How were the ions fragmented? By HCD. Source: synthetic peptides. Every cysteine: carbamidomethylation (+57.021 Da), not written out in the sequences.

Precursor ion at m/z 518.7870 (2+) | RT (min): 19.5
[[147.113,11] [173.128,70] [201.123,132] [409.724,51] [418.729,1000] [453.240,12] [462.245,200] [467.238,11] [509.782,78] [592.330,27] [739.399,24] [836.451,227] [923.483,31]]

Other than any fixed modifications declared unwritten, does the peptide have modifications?
None to report.

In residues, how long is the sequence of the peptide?
Its length is 9 residues.

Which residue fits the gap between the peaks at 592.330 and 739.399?
The gap amounts to 147.069; the matching residue is phenylalanine (F) at residue mass 147.068.

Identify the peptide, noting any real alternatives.
ISPFTKSEK
Conf.: firm, 99%

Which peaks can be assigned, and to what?
418.729 y7^2, 836.451 y7, 462.245 y8^2, 201.123 b2, 509.782 prec-H2O^2, 173.128 a2, 409.724 y7-H2O^2, 923.483 y8, 592.330 y5, 739.399 y6, 453.240 y8-H2O^2, 147.113 y1

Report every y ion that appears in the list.
y1, y5, y6, y7 and y8.